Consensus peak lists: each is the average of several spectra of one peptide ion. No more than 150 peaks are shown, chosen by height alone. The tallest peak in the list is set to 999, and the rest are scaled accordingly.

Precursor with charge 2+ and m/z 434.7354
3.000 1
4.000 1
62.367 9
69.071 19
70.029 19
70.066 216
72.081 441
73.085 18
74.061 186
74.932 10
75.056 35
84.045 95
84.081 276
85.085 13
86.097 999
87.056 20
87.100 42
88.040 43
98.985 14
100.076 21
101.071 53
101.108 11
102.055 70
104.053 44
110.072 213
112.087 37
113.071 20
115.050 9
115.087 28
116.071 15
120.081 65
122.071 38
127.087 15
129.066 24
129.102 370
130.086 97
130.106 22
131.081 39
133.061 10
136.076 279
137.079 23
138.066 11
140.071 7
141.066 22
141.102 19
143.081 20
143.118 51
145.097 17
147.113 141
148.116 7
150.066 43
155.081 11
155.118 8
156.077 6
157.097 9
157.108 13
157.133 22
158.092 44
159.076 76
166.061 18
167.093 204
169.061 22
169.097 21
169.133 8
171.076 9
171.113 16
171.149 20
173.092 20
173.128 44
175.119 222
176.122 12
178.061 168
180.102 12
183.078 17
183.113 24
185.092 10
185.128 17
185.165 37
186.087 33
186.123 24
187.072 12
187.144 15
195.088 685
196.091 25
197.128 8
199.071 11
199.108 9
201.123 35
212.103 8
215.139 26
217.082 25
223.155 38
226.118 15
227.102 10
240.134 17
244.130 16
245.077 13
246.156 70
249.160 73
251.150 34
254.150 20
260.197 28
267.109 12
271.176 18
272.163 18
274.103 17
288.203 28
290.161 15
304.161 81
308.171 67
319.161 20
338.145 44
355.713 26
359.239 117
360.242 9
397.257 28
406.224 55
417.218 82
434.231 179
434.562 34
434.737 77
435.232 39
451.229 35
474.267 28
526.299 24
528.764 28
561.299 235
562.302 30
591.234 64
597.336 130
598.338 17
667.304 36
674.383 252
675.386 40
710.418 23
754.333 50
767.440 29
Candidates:
- GHISN(+0.98)AIR | 0.99
Modified residues: deamidation on N5; Elemental formula: C36H61N13O12; Calculated mass: 867.4563 Da; Explained intensity: 44%; Cleavages seen: 7 of 7; Order not fixed by the main ion series: none
Peaks accounted for: 175.119 (y1+ +R); 288.203 (y2+ +I); 359.239 (y3+ +A); 474.267 (y4+ +N(+0.98)); 561.299 (y5+ +S); 674.383 (y6+ +I); 406.224 (y7++ +H); 195.088 (b2+ +GH); 308.171 (b3+ +I); 157.108 (y1-H2O+); 158.092 (y1-NH3+); 271.176 (y2-NH3+); 290.161 (b3-H2O+); 167.093 (a2+); 434.737 (precursor++); 157.133 (int. AI-CO); 159.076 (int. N(+0.98)A-CO); 173.128 (int. IS-CO); 183.113 (int. IS-H2O); 185.128 (int. AI); 187.072 (int. N(+0.98)A); 201.123 (int. IS); 223.155 (int. HI-CO); 251.150 (int. HI); 274.103 (int. SN(+0.98)A); 86.097 (immonium L/I); 110.072 (immonium H); 112.087 (immonium R-NH3); 87.100 (immonium L/I isotope); 176.122 (y1+ isotope); 196.091 (b2+ isotope); 360.242 (y3+ isotope); 435.232 (precursor++ isotope); 562.302 (y5+ isotope); 675.386 (y6+ isotope)

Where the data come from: Organism: Escherichia coli. Fragmented using HCD.